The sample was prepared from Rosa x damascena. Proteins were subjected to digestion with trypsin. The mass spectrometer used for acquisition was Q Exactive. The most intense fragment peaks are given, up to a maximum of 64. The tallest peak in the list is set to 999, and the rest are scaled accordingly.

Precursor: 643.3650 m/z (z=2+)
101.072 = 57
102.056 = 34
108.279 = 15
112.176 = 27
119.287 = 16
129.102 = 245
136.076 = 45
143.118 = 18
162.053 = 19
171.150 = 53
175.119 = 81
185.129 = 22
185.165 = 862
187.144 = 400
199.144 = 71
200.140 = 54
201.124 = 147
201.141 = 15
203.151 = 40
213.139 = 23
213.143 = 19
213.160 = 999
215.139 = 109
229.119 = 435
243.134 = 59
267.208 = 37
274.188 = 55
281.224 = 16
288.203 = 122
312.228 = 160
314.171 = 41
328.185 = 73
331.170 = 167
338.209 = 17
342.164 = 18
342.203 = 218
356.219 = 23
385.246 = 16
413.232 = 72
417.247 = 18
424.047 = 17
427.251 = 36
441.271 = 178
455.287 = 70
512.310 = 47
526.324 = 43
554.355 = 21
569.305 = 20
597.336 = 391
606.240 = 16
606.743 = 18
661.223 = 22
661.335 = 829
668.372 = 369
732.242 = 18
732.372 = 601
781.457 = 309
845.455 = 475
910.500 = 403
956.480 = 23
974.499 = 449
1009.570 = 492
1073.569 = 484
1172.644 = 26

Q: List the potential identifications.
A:
1. LVVELAPM(ox)EIR 99%

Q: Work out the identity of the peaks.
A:
| m/z | ion |
|---|---|
| 102.056 | imm(E) |
| 171.150 | int. VV-CO |
| 175.119 | y1 |
| 185.129 | int. LA |
| 185.165 | a2 |
| 199.144 | int. VV |
| 201.124 | int. VE-CO |
| 213.160 | b2 |
| 215.139 | int. EL-CO |
| 229.119 | int. VE |
| 243.134 | int. EL |
| 288.203 | y2 |
| 312.228 | b3 |
| 314.171 | int. ELA |
| 328.185 | int. VVE |
| 331.170 | y5++ |
| 342.203 | int. VEL |
| 417.247 | y3 |
| 441.271 | b4 |
| 554.355 | b5 |
| 597.336 | y5-CH4SO |
| 661.335 | y5 |
| 668.372 | y6-CH4SO |
| 732.372 | y6 |
| 781.457 | y7-CH4SO |
| 845.455 | y7 |
| 910.500 | y8-CH4SO |
| 956.480 | y8-H2O |
| 974.499 | y8 |
| 1009.570 | y9-CH4SO |
| 1073.569 | y9 |
| 1172.644 | y10 |

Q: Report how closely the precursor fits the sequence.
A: Using the theoretical m/z of 643.3629, one obtains an error of +3.3 ppm.

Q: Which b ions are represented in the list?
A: b2, b3, b4 and b5.

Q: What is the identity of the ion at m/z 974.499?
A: Identity of m/z 974.499: y8 - the last 8 residues (ELAPMEIR), charge 1+.